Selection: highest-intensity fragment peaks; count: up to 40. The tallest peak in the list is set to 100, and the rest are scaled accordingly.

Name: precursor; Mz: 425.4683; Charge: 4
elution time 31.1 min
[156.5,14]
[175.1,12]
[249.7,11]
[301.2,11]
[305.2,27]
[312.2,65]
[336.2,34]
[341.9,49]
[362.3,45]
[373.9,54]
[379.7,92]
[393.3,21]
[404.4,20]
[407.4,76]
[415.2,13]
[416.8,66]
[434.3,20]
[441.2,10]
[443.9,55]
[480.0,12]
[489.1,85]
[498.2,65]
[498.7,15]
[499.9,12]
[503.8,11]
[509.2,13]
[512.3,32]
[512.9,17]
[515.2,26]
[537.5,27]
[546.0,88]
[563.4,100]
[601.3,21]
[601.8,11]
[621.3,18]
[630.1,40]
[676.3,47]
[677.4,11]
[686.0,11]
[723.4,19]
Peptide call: [TMTpro]-EELHYPQGEHR [0.99]
Modified residues: a TMTpro tag on the N-terminus; Molecular formula: C68[13C]7H112N20[15N]2O23; Precursor mass error: -0.3 ppm; Backbone bonds with an ion: 10 of 10; Species: Mus musculus; Observed mass: 1697.844 Da; Termini: one end was not made by the enzyme; Stretches of unproven order: none
What each peak is: 175.1 -> y1+, 249.7 -> y4++, 312.2 -> y2+, 341.9 -> y8+++, 362.3 -> y6++, 379.7 -> y9+++, 407.4 -> b4++, 434.3 -> b1+, 441.2 -> y3+, 443.9 -> y7++, 480.0 -> b5-H2O++, 489.1 -> b5++, 498.2 -> y4+, 509.2 -> b10+++, 512.3 -> y8++, 537.5 -> b6++, 563.4 -> b2+, 601.3 -> b7++, 630.1 -> b8++, 676.3 -> b3+, 677.4 -> b3+ M+1, 723.4 -> y6+

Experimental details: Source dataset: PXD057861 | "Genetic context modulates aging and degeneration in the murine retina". The sample material stems from Mus musculus. Conditions of this sample: material: retina; mixed conditions: nine mouse strains at 4, 12 and 18 months, both sexes, plus pooled carrier channel. Protease: trypsin. For these measurements the instrument was Orbitrap Eclipse and fragmentation was done by CID. MS2 resolution: low (0.5 m/z tolerance).